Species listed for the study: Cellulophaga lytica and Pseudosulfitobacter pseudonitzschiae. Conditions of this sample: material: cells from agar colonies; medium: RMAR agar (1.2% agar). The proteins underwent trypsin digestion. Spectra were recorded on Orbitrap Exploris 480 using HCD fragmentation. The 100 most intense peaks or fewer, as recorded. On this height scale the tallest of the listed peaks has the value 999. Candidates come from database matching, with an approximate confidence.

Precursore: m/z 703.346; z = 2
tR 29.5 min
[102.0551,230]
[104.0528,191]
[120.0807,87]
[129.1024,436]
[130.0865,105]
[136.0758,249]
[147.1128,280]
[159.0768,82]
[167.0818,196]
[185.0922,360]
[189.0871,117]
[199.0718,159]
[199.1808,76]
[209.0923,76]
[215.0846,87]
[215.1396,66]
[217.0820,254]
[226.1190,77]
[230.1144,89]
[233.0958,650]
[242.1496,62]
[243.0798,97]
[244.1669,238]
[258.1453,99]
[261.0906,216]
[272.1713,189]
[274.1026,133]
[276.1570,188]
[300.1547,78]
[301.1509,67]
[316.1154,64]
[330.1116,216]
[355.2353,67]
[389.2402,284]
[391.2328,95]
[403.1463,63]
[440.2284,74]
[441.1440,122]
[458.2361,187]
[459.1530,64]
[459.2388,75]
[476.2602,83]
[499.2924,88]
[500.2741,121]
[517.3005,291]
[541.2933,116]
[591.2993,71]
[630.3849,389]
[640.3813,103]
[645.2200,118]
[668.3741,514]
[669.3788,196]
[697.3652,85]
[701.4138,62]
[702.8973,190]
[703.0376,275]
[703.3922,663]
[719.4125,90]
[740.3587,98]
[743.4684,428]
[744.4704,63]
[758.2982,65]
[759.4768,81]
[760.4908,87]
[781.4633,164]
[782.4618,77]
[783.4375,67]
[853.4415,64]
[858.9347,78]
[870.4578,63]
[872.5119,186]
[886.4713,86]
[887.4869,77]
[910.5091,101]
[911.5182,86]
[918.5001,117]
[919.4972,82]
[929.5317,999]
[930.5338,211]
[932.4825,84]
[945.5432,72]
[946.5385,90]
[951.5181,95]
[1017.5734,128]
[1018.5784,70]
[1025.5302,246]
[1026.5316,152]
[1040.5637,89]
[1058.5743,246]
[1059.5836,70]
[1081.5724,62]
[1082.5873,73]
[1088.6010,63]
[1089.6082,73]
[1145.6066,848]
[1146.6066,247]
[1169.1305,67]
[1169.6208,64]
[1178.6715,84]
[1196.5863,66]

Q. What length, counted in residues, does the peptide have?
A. Its length is 12 residues.

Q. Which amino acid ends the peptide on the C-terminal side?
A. Lysine (K).

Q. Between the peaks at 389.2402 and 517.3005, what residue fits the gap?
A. Peak-to-peak difference 128.0603; matches glutamine (Q), residue mass 128.0586.

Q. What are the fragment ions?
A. 102.0551 -> a1, 104.0528 -> imm. M, 129.1024 -> y1-H2O, 130.0865 -> y1-NH3, 147.1128 -> y1, 189.0871 -> int. SE-CO, 199.0718 -> int. SE-H2O, 217.0820 -> int. SE, 233.0958 -> a2, 242.1496 -> int. LQ, 243.0798 -> b2-H2O, 258.1453 -> y2-H2O, 261.0906 -> b2, 274.1026 -> int. SEG, 276.1570 -> y2, 300.1547 -> int. GEL, 316.1154 -> int. EGE, 330.1116 -> b3-H2O, 355.2353 -> int. LLQ, 389.2402 -> y3, 403.1463 -> int. SEGE, 459.1530 -> b4-H2O, 499.2924 -> y4-H2O, 500.2741 -> y4-NH3, 517.3005 -> y4, 630.3849 -> y5, 645.2200 -> b6-H2O, 743.4684 -> y6, 744.4704 -> y6 isotope, 758.2982 -> b7-H2O, 872.5119 -> y7, 929.5317 -> y8, 930.5338 -> y8 isotope, 1040.5637 -> y9-H2O, 1058.5743 -> y9, 1059.5836 -> y9 isotope, 1145.6066 -> y10, 1146.6066 -> y10 isotope

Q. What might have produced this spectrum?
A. EMSEGELLQIEK (very high)

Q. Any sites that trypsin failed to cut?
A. There are none.

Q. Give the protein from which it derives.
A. Trans-hexaprenyltranstransferase (Celly_1997, F0RDQ8, Cellulophaga lytica), residues 144 to 155.